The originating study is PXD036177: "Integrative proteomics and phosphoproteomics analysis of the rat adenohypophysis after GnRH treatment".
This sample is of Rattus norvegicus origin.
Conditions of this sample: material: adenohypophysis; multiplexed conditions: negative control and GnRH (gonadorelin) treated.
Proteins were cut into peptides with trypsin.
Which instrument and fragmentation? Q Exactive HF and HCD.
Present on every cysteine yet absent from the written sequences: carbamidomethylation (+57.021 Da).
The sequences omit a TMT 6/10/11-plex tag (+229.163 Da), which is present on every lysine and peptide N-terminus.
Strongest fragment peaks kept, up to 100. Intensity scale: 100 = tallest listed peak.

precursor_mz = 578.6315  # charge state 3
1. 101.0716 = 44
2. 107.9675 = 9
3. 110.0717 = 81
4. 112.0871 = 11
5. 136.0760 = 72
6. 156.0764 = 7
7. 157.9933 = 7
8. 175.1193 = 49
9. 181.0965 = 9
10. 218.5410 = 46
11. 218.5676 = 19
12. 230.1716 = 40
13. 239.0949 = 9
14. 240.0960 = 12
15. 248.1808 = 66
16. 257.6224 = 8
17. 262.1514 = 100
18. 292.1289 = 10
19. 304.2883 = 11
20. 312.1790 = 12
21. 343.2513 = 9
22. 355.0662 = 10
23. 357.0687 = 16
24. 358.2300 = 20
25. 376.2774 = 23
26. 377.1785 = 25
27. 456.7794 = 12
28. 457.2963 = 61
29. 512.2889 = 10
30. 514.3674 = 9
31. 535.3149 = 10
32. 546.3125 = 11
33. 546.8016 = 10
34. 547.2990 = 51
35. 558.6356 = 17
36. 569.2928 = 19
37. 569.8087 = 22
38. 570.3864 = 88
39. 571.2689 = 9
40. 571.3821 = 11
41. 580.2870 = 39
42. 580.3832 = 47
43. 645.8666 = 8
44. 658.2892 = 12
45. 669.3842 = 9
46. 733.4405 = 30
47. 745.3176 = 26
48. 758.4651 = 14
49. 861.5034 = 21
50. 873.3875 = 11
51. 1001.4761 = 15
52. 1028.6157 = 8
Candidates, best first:
1) QVLYQQSSGHN(+0.98)SR, probability 0.99
PTMs: deamidation on N11
Theoretical neutral mass: 1732.8696 Da
Error: +1.8 ppm
Share of listed intensity explained: 55%
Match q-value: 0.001
Measured neutral mass: 1732.873 Da
Residues whose order the peaks leave open: none
Peak labels: 175.1193 -> y(1) | 262.1514 -> y(2) | 377.1785 -> y(3) | 257.6224 -> y(4)²⁺ | 571.2689 -> y(5) | 658.2892 -> y(6) | 745.3176 -> y(7) | 873.3875 -> y(8) | 358.2300 -> b(1) | 457.2963 -> b(2) | 570.3864 -> b(3) | 733.4405 -> b(4) | 861.5034 -> b(5) | 292.1289 -> internal YQ | 101.0716 -> Q immonium | 110.0717 -> H immonium | 112.0871 -> R-NH3 immonium | 136.0760 -> Y immonium | 230.1716 -> whole tag